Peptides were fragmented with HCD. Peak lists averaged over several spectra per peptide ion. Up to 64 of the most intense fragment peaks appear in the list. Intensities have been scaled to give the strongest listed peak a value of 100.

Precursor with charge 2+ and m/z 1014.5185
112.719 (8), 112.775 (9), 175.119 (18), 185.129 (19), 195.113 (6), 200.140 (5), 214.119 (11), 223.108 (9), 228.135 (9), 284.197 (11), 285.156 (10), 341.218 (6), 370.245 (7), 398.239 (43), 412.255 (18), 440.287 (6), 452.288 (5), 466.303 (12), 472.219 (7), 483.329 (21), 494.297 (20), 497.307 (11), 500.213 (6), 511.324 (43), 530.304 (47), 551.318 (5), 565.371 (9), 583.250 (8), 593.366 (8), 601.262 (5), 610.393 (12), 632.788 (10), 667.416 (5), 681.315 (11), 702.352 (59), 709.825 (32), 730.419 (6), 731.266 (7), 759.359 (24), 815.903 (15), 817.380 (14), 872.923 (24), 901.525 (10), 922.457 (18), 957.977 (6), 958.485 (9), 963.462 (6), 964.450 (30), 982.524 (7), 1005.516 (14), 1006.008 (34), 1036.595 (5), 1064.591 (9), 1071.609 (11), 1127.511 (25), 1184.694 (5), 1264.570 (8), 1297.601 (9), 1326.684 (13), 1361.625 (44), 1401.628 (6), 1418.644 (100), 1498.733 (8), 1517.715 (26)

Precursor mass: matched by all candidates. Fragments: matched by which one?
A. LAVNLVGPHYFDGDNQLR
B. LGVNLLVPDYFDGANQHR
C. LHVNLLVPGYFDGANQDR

Final answer: A, LAVNLVGPHYFDGDNQLR. Matching b and y ions: 28 for A, 6 for B and 2 for C.

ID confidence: 99%
Peak labels: 175.119 = y1, 185.129 = b2, 200.140 = int(NL-CO), 214.119 = int(VN), 228.135 = int(NL), 284.197 = b3, 285.156 = int(AVN), 370.245 = a4, 398.239 = b4, 483.329 = a5, 494.297 = b5-NH3, 511.324 = b5, 530.304 = y4, 593.366 = b6-NH3, 610.393 = b6, 632.788 = y10²⁺, 667.416 = b7, 681.315 = y11²⁺, 702.352 = y6, 709.825 = y12²⁺, 759.359 = y13²⁺, 815.903 = y14²⁺, 817.380 = y7, 872.923 = y15²⁺, 901.525 = b9, 922.457 = y16²⁺, 957.977 = y17²⁺, 958.485 = y17²⁺ M+1, 964.450 = y8, 1005.516 = prec-H2O²⁺, 1006.008 = prec-NH3²⁺, 1036.595 = a10, 1064.591 = b10, 1127.511 = y9, 1264.570 = y10, 1326.684 = b12, 1361.625 = y11, 1401.628 = y12-NH3, 1418.644 = y12, 1498.733 = b14, 1517.715 = y13